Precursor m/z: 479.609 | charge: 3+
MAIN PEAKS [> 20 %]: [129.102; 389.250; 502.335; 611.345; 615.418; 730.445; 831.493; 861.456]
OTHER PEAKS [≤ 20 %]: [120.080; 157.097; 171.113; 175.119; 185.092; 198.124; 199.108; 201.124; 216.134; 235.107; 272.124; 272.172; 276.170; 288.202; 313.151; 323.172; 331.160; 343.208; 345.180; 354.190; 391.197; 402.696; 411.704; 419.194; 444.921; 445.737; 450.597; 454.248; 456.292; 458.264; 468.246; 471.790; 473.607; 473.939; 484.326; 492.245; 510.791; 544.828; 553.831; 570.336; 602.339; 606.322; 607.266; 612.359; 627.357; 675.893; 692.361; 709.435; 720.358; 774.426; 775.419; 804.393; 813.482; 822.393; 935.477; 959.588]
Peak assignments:
175.12 → y1 +R
288.20 → y2 +I
389.25 → y3 +T
502.34 → y4 +L
615.42 → y5 +I
730.45 → y6 +D
831.49 → y7 +T
959.59 → y8 +K
553.83 → y9(2+) +F
611.35 → y10(2+) +D
450.60 → y11(3+) +K
216.13 → b2 +SK
331.16 → b3 +D
606.32 → b5 +FK
354.19 → b6(2+) +T
822.39 → b7 +D
411.70 → b7(2+)
935.48 → b8 +I
468.25 → b8(2+)
484.33 → y4-18
813.48 → y7-18
544.83 → y9-18(2+)
602.34 → y10-18(2+)
198.12 → b2-18
199.11 → b2-17
313.15 → b3-18
345.18 → b6-18(2+)
804.39 → b7-18
402.70 → b7-18(2+)
473.61 → p-18(3+)
276.17 → int. FK
391.20 → int. KDF
458.26 → int. KTDI
492.25 → int. DFKT
120.08 → imm(F)
473.94 → p-18(3+) M+1
Leading candidate: SKDFKTDILTIR
Estimated probability: 99%
Molecular formula: C64H109N17O20
Calculated monoisotopic mass: 1435.8035 Da
Bond coverage: 11 of 11
Organism: Akkermansia muciniphila
Measured neutral mass: 1435.805 Da

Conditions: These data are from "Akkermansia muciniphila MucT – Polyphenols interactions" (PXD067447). The sample was sourced from Akkermansia muciniphila ATCC BAA-835. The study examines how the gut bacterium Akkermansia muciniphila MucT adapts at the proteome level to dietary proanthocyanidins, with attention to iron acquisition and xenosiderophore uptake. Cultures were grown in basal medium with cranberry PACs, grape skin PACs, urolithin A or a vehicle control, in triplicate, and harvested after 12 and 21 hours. The sample: strain: MucT (ATCC BAA-835); material: cells; medium: basal medium; treatment: vehicle control; time: 21 h. enzyme=trypsin. Spectra were acquired by HCD fragmentation; the instrument was Orbitrap Exploris 480.